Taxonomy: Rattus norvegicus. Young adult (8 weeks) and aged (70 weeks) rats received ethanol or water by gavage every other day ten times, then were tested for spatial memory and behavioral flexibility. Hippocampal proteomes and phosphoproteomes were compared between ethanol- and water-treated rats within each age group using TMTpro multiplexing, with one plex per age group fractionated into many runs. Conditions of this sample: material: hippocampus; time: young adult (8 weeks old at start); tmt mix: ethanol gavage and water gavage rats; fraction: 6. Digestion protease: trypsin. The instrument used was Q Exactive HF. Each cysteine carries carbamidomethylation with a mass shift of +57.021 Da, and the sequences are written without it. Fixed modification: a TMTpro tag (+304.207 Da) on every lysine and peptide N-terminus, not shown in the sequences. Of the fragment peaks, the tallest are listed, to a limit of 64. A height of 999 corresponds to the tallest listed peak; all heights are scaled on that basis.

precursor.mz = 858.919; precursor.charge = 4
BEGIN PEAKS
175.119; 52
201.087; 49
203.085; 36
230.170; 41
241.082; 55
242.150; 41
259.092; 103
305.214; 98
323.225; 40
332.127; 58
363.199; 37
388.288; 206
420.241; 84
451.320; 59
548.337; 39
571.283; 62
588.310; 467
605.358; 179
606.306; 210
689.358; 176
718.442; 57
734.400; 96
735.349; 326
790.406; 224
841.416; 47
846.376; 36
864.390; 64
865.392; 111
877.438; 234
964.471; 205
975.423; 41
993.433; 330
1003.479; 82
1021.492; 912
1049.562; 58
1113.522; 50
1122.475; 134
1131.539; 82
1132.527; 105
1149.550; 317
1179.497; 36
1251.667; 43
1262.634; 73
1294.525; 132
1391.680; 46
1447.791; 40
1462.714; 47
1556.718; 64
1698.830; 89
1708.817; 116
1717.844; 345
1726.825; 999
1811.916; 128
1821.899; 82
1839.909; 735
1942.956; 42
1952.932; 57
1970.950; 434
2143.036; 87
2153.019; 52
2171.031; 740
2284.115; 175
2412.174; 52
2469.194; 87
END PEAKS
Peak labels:
m/z 175.119: y1
m/z 201.087: internal AE
m/z 203.085: internal MA
m/z 241.082: internal EE-H2O
m/z 242.150: internal LQ
m/z 259.092: internal EE
m/z 305.214: tag ion
m/z 332.127: internal MAE
m/z 363.199: y3
m/z 420.241: b1
m/z 548.337: internal DK
m/z 571.283: y5-NH3
m/z 588.310: y5
m/z 605.358: internal GDK
m/z 606.306: b3
m/z 689.358: y6
m/z 718.442: internal GDKI
m/z 734.400: internal EGDK
m/z 735.349: b4
m/z 790.406: y7
m/z 846.376: b5-H2O
m/z 864.390: b5
m/z 877.438: y8
m/z 964.471: y9
m/z 975.423: b6-H2O
m/z 993.433: b6
m/z 1003.479: y10-H2O
m/z 1021.492: y10
m/z 1122.475: b7
m/z 1131.539: y11-H2O
m/z 1132.527: y11-NH3
m/z 1149.550: y11
m/z 1179.497: b8
m/z 1262.634: y12
m/z 1294.525: b9
m/z 1391.680: y13
m/z 1462.714: y14
m/z 1698.830: a10
m/z 1708.817: b10-H2O
m/z 1726.825: b10
m/z 1811.916: a11
m/z 1821.899: b11-H2O
m/z 1839.909: b11
m/z 1942.956: a12
m/z 1952.932: b12-H2O
m/z 1970.950: b12
m/z 2143.036: a14
m/z 2153.019: b14-H2O
m/z 2171.031: b14
m/z 2284.115: b15
m/z 2412.174: b16
m/z 2469.194: b17
Peptide: DGEEEEEGDKIMAELQGSSTTPQTSR, high, 99%
Chemical formula: C128[13C]14H232N34[15N]4O57S | Monoisotopic mass: 3431.6495 Da | Bond coverage: 22 of 25 | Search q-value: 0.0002